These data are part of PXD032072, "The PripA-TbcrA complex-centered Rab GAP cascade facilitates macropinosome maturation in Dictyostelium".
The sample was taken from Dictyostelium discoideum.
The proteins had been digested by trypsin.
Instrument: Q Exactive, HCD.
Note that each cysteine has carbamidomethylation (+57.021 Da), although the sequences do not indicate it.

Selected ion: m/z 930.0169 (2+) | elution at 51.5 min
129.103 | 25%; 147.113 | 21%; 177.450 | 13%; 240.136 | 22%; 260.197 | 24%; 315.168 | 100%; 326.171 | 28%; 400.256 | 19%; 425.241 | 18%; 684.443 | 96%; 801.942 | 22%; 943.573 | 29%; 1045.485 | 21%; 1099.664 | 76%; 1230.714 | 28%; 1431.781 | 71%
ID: ASVGISNMGVMKPDLVIK
Probability correct: 0.90
Could also be: none close
PTMs: none; Monoisotopic mass: 1858.0056 Da; Bond coverage: 8 of 17; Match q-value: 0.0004; Source protein: V-type proton ATPase proteolipid subunit (vatP, P54642); Position in protein: 54-71; Species: Dictyostelium discoideum
Peak assignments: y1-H2O (129.10), y1 (147.11), b3-H2O (240.14), y2 (260.20), b4 (315.17), int PDL (326.17), int PDLV (425.24), y6 (684.44), y8 (943.57), y10 (1099.66), y11 (1230.71), y13 (1431.78)